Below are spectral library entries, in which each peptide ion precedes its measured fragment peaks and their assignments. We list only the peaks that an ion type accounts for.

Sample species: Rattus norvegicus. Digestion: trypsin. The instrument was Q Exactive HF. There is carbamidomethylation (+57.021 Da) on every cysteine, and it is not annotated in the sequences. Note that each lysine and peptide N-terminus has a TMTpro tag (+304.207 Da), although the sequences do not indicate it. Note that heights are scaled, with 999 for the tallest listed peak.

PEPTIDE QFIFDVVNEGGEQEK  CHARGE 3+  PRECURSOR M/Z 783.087
120.081 200 immonium F
244.093 80 internal NE
263.103 113 internal FD
305.215 81 whole tag
433.273 162 b1
451.321 438 y1
562.352 71 y2-18
580.343 304 b2
580.369 123 y2
665.432 84 a3
690.413 66 y3-18
691.397 102 y3-17
693.427 577 b3
708.422 185 y3
837.464 46 y4
840.494 178 b4
894.486 100 y5
951.508 211 y6
955.522 999 b5
1026.596 53 a6
1054.591 375 b6
1080.548 50 y7
1153.660 163 b7
1194.594 98 y8
1396.746 72 b9
ID confidence: 99%

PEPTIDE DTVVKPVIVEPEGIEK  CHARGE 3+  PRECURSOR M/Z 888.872
305.214 108 whole tag
420.242 140 b1
451.320 218 y1
521.289 81 b2
580.363 249 y2
620.358 185 b3
693.447 64 y3
719.426 246 b4
750.469 255 y4
879.511 65 y5
958.559 57 y6-18
976.564 999 y6
1087.595 98 y7-18
1105.607 181 y7
1151.728 780 b5
1204.675 168 y8
1248.781 67 b6
1317.759 79 y9
1319.855 196 a7
1347.850 648 b7
1432.940 143 a8
1460.934 675 b8
1513.881 199 y11
1560.003 485 b9
1661.051 74 a10
1689.045 726 b10
1946.183 90 y12
2664.601 639 prec
ID confidence: 99%

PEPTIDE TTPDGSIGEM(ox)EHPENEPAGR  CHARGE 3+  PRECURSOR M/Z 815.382
110.071 528 immonium H
175.119 118 y1
400.231 467 y4
406.263 179 b1
507.310 296 b2
643.316 215 y6
719.390 306 b4
772.359 176 y7
776.411 108 b5
845.434 233 b6-18
863.443 534 b6
869.411 999 y8
976.528 93 b7
1006.471 496 y9
1033.548 139 b8
1135.512 183 y10
ID confidence: 99%

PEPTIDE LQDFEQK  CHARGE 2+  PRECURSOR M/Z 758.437
120.081 35 immonium F
305.215 113 whole tag
390.304 80 a1
418.299 179 b1
451.320 138 y1
546.357 84 b2
562.352 29 y2-17
579.379 113 y2
661.385 267 b3
708.422 97 y3
749.432 29 prec-18^2
780.458 25 a4
808.453 100 b4
855.490 190 y4
909.500 32 a5
937.496 173 b5
970.517 103 y5
1037.559 25 a6
1065.553 123 b6
1080.566 20 y6-18
1081.550 39 y6-17
1098.576 120 y6
1515.867 999 prec
ID confidence: 99%